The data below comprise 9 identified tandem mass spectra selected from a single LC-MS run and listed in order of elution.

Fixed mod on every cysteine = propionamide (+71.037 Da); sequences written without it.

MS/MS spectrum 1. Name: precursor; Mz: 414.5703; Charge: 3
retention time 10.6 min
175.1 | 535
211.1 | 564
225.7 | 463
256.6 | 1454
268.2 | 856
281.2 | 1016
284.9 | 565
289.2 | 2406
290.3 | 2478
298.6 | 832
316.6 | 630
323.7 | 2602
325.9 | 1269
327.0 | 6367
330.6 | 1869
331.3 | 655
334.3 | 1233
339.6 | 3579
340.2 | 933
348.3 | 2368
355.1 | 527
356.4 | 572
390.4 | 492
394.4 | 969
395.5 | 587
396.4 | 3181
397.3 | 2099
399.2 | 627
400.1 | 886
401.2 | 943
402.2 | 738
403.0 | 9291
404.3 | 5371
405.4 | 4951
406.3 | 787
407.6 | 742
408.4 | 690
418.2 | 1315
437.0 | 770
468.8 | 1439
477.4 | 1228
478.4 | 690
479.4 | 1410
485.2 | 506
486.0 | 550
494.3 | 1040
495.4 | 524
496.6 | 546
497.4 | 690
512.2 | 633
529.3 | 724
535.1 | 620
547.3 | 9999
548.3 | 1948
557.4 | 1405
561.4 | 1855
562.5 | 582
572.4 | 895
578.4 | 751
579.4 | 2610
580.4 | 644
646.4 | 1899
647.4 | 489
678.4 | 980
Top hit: KRPLTVEENR
Match confidence: 99%
Close rivals: nothing close
Modifications: none; Chemical formula: C52H92N18O17; Precursor neutral mass: 1240.689 Da
Explained peaks: 547.3 = y4, 323.7 = y5(2+), 289.2 = y2, 348.3 = b6(2+), 548.3 = y4+i, 646.4 = y5, 479.4 = y8(2+), 557.4 = y9(2+), 418.2 = y3, 477.4 = b8(2+) or b4-H2O, 401.2 = y3-NH3, 400.1 = y3-H2O, 268.2 = b2-NH3, 298.6 = b5(2+), 529.3 = y4-H2O, 175.1 = y1, 647.4 = y5+i

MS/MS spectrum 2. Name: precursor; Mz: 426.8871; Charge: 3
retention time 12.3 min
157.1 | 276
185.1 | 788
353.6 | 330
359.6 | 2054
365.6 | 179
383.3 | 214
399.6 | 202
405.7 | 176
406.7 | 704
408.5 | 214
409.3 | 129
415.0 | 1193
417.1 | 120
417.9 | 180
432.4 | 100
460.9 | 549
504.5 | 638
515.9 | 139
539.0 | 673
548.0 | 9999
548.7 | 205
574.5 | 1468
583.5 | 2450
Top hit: IASSGLKDQM[+15.9949]GR
Match confidence: 90%
Close rivals: nothing close
Modifications: oxidation on M10; Chemical formula: C51H91N17O19S; Precursor neutral mass: 1277.639 Da
Explained peaks: 548.0 = y10(2+), 583.5 = y11(2+), 359.6 = y10-H2O(3+), 574.5 = y11-H2O(2+), 185.1 = b2, 504.5 = y9(2+), 460.9 = y8(2+)

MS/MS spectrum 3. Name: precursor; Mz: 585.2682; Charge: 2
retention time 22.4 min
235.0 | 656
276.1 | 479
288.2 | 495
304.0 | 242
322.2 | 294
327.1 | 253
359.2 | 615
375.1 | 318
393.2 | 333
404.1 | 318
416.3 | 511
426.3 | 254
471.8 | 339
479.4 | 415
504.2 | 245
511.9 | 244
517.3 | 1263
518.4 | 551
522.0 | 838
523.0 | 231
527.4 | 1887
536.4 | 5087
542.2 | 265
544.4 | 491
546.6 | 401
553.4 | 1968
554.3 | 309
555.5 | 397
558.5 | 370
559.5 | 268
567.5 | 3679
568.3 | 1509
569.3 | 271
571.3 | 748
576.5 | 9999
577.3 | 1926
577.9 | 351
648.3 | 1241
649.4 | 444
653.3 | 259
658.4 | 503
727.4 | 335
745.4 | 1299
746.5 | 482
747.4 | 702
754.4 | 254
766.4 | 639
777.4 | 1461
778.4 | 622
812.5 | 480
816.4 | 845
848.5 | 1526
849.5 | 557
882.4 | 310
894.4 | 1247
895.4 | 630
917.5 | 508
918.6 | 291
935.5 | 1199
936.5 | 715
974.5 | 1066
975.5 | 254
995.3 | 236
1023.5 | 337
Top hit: M[+15.9949]SSAEMTQLR
Match confidence: 99%
Close rivals: nothing close
Modifications: oxidation on M1; Chemical formula: C45H80N14O18S2; Precursor neutral mass: 1168.522 Da
Explained peaks: 576.5 = precursor-H2O(2+), 848.5 = y7, 777.4 = y6, 517.3 = y4, 648.3 = y5, 935.5 = y8, 522.0 = b5, 936.5 = y8+i, 235.0 = b2, 778.4 = y6+i, 849.5 = y7+i, 518.4 = y4+i, 416.3 = y3, 917.5 = y8-H2O, 288.2 = y2, 649.4 = y5+i, 393.2 = b4, 375.1 = b4-H2O, 882.4 = b8, 322.2 = b3, 918.6 = y8-H2O+i, 653.3 = b6, 754.4 = b7, 504.2 = b5-H2O, 304.0 = b3-H2O, 995.3 = b9, 523.0 = b5+i

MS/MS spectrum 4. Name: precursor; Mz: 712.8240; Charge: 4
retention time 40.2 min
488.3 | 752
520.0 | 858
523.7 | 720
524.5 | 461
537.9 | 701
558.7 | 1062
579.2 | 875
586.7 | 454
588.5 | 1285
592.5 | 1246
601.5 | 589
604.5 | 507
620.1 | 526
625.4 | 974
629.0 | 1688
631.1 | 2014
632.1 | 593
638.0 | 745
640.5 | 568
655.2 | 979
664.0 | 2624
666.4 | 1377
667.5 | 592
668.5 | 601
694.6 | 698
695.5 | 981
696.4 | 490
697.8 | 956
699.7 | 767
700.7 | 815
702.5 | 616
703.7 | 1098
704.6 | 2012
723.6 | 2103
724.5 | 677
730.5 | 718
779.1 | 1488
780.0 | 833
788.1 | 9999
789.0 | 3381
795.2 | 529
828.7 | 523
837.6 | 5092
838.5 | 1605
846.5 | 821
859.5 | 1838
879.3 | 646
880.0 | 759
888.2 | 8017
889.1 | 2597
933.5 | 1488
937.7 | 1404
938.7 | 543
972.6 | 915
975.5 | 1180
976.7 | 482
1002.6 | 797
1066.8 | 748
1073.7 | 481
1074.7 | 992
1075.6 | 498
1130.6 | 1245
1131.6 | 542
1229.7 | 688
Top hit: FKAQELEEVTVENACAQHGCHPHE
Match confidence: 90%
Close rivals: nothing close
Modifications: only the fixed ones; Chemical formula: C120H182N36O41S2; Precursor neutral mass: 2847.267 Da
Explained peaks: 788.1 = y13(2+), 888.2 = y15(2+), 837.6 = y14(2+), 723.6 = y12(2+), 937.7 = y16(2+), 666.4 = y11(2+), 588.5 = b10(2+), 592.5 = y15(3+), 975.5 = b8, 558.7 = y14(3+), 1074.7 = b9, 625.4 = y16(3+), 972.6 = b17-H2O(2+), 846.5 = b7, 700.7 = b18(3+), 488.3 = b8(2+), 638.0 = b11(2+), 537.9 = b9(2+), 702.5 = b12(2+), 795.2 = b14(2+), 604.5 = b5, 1075.6 = b9+i, 976.7 = b8+i

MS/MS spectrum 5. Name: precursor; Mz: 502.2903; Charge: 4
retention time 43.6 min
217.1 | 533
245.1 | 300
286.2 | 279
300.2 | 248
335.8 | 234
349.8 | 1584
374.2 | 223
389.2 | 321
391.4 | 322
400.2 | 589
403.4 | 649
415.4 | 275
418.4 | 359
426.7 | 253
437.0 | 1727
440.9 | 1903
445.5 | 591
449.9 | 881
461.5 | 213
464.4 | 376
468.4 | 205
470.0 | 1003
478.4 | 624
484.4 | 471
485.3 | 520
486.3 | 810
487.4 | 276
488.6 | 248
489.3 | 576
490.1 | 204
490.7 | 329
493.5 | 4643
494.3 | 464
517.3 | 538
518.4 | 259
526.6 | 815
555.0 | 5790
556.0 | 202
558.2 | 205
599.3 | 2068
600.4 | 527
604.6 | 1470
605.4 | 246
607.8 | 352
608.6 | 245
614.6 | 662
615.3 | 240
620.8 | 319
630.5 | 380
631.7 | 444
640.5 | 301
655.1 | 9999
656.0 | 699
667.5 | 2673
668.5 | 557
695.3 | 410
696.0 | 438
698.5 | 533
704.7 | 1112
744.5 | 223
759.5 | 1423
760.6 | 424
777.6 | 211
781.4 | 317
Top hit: KNDQIVTVGGIHGTIINVK
Match confidence: 99%
Close rivals: nothing close
Modifications: none; Chemical formula: C88H152N26O27; Precursor neutral mass: 2005.132 Da
Explained peaks: 655.1 = y13(2+), 555.0 = y11(2+), 599.3 = b5, 440.9 = b13(3+) or b8-H2O(2+), 437.0 = y13(3+), 349.8 = b6(2+), 604.6 = y12(2+), 704.7 = y14(2+), 449.9 = b8(2+), 526.6 = y10(2+), 486.3 = b4, 698.5 = b6, 600.4 = b5+i, 487.4 = b4+i, 744.5 = y7

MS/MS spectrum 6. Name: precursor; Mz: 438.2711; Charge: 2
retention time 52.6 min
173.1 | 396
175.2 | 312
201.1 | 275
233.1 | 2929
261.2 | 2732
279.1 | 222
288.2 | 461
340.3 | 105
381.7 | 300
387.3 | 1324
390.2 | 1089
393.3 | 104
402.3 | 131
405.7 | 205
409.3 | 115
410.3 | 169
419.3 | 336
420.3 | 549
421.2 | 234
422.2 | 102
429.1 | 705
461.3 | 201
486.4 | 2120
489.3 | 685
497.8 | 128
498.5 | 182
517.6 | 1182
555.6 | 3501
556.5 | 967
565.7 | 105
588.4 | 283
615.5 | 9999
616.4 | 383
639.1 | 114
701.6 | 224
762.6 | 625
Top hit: LFEVVLR
Match confidence: 99%
Close rivals: nothing close
Modifications: none; Chemical formula: C42H70N10O10; Precursor neutral mass: 874.528 Da
Explained peaks: 615.5 = y5, 233.1 = a2, 261.2 = b2, 486.4 = y4, 387.3 = y3, 390.2 = b3, 489.3 = b4, 762.6 = y6, 288.2 = y2, 616.4 = y5+i, 175.2 = y1, 381.7 = y6(2+), 588.4 = b5, 461.3 = a4

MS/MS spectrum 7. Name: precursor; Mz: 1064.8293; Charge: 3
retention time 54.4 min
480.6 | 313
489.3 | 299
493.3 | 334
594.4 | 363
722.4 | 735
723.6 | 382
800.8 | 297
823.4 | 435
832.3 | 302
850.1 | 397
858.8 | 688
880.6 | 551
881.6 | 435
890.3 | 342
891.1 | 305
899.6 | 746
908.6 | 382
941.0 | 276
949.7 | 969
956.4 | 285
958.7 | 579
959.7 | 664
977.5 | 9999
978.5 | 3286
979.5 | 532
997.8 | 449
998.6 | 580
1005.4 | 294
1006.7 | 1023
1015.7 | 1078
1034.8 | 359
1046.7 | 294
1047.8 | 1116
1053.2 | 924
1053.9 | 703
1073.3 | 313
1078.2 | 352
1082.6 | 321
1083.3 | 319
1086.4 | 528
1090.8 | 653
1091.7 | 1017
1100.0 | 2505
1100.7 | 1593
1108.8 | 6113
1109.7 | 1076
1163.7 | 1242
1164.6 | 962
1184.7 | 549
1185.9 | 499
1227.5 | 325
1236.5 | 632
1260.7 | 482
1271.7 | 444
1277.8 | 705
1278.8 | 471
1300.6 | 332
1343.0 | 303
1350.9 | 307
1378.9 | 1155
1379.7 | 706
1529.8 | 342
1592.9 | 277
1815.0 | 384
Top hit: AFTGLHGNGTLDSSGNADVTNWPGTGATGGGFR
Match confidence: 90%
Close rivals: nothing close
Modifications: none; Chemical formula: C136H202N42O48; Precursor neutral mass: 3191.466 Da
Explained peaks: 977.5 = y11, 1108.8 = b22(2+), 978.5 = y11+i, 1163.7 = y12, 1378.9 = y14, 1015.7 = b21(2+), 1006.7 = b21-H2O(2+), 949.7 = b20-H2O(2+), 1164.6 = y12+i, 722.4 = y8, 1379.7 = y14+i, 1277.8 = y13, 858.8 = b18(2+), 959.7 = y11-H2O, 880.6 = y10, 1184.7 = b12, 1260.7 = y13-NH3, 1278.8 = y13+i, 1271.7 = b13, 823.4 = y9, 1815.0 = b19, 723.6 = y8+i, 594.4 = y6, 1529.8 = b16, 493.3 = y5, 1350.9 = b28(2+), 956.4 = b10, 1592.9 = y16

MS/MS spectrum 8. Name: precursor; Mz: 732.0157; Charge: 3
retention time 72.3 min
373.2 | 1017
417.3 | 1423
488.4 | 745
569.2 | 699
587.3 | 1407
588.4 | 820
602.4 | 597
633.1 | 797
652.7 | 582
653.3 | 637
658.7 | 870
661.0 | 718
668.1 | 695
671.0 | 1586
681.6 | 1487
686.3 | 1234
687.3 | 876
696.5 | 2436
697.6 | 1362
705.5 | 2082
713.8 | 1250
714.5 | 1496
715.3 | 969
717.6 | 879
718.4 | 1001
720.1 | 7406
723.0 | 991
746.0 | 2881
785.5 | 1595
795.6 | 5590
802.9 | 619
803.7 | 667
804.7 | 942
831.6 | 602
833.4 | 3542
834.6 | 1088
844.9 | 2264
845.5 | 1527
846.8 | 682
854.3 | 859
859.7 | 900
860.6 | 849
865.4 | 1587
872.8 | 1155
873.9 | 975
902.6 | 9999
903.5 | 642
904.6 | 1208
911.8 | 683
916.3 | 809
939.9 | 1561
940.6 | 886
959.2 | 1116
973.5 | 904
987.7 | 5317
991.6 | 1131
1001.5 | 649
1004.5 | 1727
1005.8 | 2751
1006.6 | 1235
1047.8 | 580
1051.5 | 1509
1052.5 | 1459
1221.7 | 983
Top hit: DSGLDVVVSEMAGTPNFEQAK
Match confidence: 90%
Close rivals: nothing close
Modifications: none; Chemical formula: C93H148N24O35S; Precursor neutral mass: 2193.025 Da
Explained peaks: 902.6 = y17-H2O(2+), 795.6 = y15-H2O(2+), 987.7 = y19-H2O(2+), 833.4 = y7, 705.5 = y13(2+), 785.5 = b8, 681.6 = b14(2+), 417.3 = y7(2+), 587.3 = b6, 686.3 = b7, 991.6 = y9, 834.6 = y7+i, 373.2 = b4, 718.4 = y6-H2O, 804.7 = y15(2+), 488.4 = b5, 569.2 = b6-H2O, 911.8 = y17(2+), 1001.5 = b10, 602.4 = b12(2+)

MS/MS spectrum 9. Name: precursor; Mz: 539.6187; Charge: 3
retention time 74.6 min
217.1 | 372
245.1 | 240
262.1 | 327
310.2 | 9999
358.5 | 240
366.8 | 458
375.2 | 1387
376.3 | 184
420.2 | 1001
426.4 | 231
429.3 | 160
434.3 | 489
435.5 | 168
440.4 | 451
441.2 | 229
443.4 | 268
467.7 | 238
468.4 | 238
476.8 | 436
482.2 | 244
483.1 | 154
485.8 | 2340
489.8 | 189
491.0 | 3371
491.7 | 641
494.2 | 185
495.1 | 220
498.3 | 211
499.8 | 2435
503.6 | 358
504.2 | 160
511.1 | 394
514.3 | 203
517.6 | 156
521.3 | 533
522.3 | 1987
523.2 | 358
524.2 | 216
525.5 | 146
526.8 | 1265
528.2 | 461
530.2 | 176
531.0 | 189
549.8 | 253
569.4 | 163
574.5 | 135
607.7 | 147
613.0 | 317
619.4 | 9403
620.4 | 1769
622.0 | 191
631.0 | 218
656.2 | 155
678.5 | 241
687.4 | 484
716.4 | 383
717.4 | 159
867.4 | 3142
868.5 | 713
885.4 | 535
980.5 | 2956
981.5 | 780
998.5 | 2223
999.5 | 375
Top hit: ENLLHDYLPFLSR
Match confidence: 99%
Close rivals: nothing close
Modifications: none; Chemical formula: C75H113N19O21; Precursor neutral mass: 1615.834 Da
Explained peaks: 310.2 = y5(2+), 619.4 = y5, 867.4 = b7-H2O, 980.5 = b8-H2O, 499.8 = b8(2+), 998.5 = b8, 522.3 = y4, 620.4 = y5+i, 375.2 = y3, 868.5 = b7-H2O+i, 885.4 = b7, 687.4 = y11(2+), 366.8 = y6(2+), 999.5 = b8+i, 523.2 = y4+i, 262.1 = y2, 443.4 = b7(2+), 245.1 = y2-NH3, 631.0 = y10(2+), 376.3 = y3+i

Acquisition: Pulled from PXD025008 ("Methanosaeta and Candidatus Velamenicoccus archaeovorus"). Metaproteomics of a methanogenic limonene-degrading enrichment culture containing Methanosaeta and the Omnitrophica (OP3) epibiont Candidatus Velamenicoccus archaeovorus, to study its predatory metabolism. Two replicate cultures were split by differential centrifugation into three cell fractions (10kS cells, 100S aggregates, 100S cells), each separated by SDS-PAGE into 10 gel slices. The sample: run type: fraction series; organism: Methanosaeta and Candidatus Velamenicoccus archaeovorus (enrichment culture); material: cells; medium: methanogenic medium with limonene as carbon source; extract: 10 000 S pellet (10kS cells); fraction: gel slice 10. The digestion used trypsin. The measurements used LTQ Orbitrap Velos as the mass spectrometer and CID for fragmentation. Expect fragment mass errors of up to 0.5 m/z.